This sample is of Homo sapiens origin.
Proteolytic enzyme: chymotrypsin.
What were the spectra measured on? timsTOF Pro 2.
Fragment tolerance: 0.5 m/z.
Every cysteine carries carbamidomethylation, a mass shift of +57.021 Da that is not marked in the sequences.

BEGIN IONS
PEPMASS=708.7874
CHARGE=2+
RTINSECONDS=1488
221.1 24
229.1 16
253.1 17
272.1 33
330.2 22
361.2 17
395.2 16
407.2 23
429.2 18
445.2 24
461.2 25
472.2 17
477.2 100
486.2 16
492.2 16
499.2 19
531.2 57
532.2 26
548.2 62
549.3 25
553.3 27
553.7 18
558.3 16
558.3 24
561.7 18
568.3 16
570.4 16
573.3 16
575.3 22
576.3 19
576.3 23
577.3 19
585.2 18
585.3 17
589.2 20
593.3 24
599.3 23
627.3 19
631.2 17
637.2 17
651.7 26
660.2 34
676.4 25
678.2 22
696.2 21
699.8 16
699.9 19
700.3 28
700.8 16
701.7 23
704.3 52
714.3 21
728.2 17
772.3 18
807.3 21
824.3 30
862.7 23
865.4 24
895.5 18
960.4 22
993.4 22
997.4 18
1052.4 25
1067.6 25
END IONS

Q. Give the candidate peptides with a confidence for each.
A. FAEEVQCEGNSF, firm

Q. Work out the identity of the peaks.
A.
253.1  y2
330.2  b3-H2O
407.2  y4-NH3
477.2  b4
548.2  a5
553.3  y5
558.3  b5-H2O
576.3  b5
699.9  parent-H2O 2+
704.3  b6
824.3  y7-NH3
993.4  b8

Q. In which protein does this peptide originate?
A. Cysteine and glycine-rich protein 1 (CSRP1, P21291), residues 19 to 30.

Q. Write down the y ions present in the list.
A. y2 and y5.